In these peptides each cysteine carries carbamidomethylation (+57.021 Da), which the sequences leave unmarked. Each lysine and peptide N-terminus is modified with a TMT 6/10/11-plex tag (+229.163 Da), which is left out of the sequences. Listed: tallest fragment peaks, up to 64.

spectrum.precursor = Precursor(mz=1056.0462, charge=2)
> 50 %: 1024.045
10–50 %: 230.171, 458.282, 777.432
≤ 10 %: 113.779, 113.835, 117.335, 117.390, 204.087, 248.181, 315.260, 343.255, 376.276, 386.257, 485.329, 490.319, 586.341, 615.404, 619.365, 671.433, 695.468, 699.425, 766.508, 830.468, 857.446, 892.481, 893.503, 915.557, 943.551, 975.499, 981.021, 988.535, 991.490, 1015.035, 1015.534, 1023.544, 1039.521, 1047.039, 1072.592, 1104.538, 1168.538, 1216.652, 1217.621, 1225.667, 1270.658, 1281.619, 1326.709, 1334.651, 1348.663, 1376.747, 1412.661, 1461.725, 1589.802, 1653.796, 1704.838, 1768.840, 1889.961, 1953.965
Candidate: IDQLMIEM(ox)DGTENK, probability 99%
Molecular formula: C83[13C]8H153N19[15N]2O31S2
Theoretical neutral mass: 2110.0692 Da
Error: +4.1 ppm
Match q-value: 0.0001
Observed mass: 2110.078 Da
Peaks accounted for: 230.171: intact tag, 315.260: a1, 343.255: b1, 376.276: y1, 458.282: b2, 490.319: y2, 586.341: b3, 619.365: y3, 671.433: a4, 699.425: b4, 777.432: y5, 830.468: b5, 915.557: a6, 943.551: b6, 975.499: y7-CH4SO, 1024.045: precursor-CH4SO++, 1047.039: precursor-H2O++, 1072.592: b7, 1104.538: y8-CH4SO, 1168.538: y8, 1217.621: y9-CH4SO, 1270.658: b9-CH4SO, 1281.619: y9, 1334.651: b9, 1348.663: y10-CH4SO, 1412.661: y10, 1589.802: y12-CH4SO, 1653.796: y12, 1704.838: y13-CH4SO, 1768.840: y13

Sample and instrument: The biological material was derived from Rattus norvegicus. Sample details: material: adenohypophysis; multiplexed conditions: negative control and GnRH (gonadorelin) treated. The protease here was trypsin. Fragmentation by HCD; spectra measured on Q Exactive HF.